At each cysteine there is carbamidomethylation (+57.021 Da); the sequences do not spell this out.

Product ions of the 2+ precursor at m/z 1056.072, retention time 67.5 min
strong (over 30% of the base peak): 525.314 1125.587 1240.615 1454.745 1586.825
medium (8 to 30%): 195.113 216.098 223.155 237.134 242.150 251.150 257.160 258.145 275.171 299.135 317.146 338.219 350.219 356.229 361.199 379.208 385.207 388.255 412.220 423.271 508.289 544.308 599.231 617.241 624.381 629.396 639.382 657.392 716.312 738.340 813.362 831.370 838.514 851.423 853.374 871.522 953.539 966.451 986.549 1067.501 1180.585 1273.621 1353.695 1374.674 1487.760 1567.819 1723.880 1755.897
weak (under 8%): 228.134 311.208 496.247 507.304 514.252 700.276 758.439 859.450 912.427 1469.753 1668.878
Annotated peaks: 275.171: y(2) +QK, 388.255: y(3) +I, 525.314: y(4) +H, 624.381: y(5) +V, 838.514: y(7) +TL, 953.539: y(8) +D, 1125.587: y(10) +GD, 1240.615: y(11) +D, 1353.695: y(12) +L, 1454.745: y(13) +T, 1567.819: y(14) +I, 1668.878: y(15) +T, 1755.897: y(16) +S, 356.229: b(3) +KVQ, 544.308: b(5) +ST, 657.392: b(6) +I, 758.439: b(7) +T, 871.522: b(8) +L, 986.549: b(9) +D, 1273.621: b(12) +GDD, 1374.674: b(13) +T, 1487.760: b(14) +L, 1586.825: b(15) +V, 1723.880: b(16) +H, 257.160: y(2)-H2O, 258.145: y(2)-NH3, 507.304: y(4)-H2O, 508.289: y(4)-NH3, 338.219: b(3)-H2O, 639.382: b(6)-H2O, 1469.753: b(14)-H2O, 629.396: a(6), 216.098: QS internal, 223.155: HI-CO internal, 228.134: VQ internal, 237.134: VH internal, 242.150: IQ internal, 251.150: HI internal, 299.135: QST-H2O internal, 317.146: QST internal, 350.219: LVH internal, 379.208: HIQ internal
Suggested sequence: KVQSTITLDGDDTLVHIQK - secure, 99%
Chemical formula: C91H155N25O32 | Theoretical neutral mass: 2110.1270 Da | Matched intensity: 76% | Backbone bonds with an ion: 14 of 18 | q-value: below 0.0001 | Stretches of unproven order: K1-Q3, G10-D11, Q18-K19

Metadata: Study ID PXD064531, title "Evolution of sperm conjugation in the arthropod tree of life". Sample conditions: organism: Cuerna striata; material: spermatostyles (pooled from several males); extract: SDS-PAGE gel slice, in-gel tryptic digest; fraction: gel slice 4. Protease: trypsin. Instrument of acquisition: Orbitrap Fusion Lumos.